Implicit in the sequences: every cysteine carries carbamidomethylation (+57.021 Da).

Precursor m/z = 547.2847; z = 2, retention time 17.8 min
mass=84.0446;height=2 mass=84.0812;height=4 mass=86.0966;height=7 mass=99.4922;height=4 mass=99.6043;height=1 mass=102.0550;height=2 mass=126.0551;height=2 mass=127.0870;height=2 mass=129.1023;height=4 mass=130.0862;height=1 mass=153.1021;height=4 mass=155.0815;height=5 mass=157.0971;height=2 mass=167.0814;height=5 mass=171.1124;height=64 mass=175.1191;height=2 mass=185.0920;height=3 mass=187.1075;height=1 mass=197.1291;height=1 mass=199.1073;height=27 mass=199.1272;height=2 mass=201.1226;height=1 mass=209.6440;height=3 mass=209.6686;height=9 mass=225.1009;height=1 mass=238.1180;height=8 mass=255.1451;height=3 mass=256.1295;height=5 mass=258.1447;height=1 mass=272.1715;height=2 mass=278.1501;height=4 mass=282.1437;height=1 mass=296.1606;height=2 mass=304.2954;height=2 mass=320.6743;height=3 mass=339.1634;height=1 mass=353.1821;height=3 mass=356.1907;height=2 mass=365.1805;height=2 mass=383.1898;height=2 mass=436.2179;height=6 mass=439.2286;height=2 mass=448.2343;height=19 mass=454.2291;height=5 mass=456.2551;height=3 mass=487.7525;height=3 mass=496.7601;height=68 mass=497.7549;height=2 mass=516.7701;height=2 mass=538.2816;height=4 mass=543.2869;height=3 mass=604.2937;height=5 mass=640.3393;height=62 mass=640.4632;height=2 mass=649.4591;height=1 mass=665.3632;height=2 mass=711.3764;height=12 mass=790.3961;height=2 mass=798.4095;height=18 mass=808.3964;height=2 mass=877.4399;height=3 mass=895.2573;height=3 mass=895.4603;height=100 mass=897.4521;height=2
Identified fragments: y1 +R at 175.1191; y2 +P at 272.1715; y4 +PS at 456.2551; y5 +S at 543.2869; y6 +P at 640.3393; y6^2 at 320.6743; y7 +A at 711.3764; y7^2 at 356.1907; y8 +S at 798.4095; y9 +P at 895.4603; y9^2 at 448.2343; y10^2 +P at 496.7601; b2 +TP at 199.1073; b3 +P at 296.1606; b4 +S at 383.1898; b5 +A at 454.2291; y2-17 at 255.1451; y4-17 at 439.2286; y10-18^2 at 487.7525; b3-18 at 278.1501; b4-18 at 365.1805; b5-18 at 436.2179; a2 at 171.1124; precursor-18^2 at 538.2816; internal PS-28 at 157.0971; internal PS-18 at 167.0814; internal PS at 185.0920; internal PSA-18 at 238.1180; internal PSA at 256.1295; internal PPS at 282.1437; internal PPSA at 353.1821
Ranking:
* TPPSAPSPSPR: 99%
Mods: none | Molecular formula: C47H76N14O16 | Theoretical neutral mass: 1092.5564 Da | Precursor mass error: -1.4 ppm | Bond coverage: 9 of 10 | From protein: subtilisin (TGGT1_204050, S7UVC6) | Taxon: Toxoplasma gondii | Measured neutral mass: 1092.555 Da | Order not shown by the fragments: P8-S9

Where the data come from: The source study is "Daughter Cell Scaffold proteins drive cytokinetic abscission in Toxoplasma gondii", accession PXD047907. Sample origin: Toxoplasma gondii GT1. Recorded for this sample: material: tachyzoites. For digestion, trypsin was used. These spectra were measured on Q Exactive.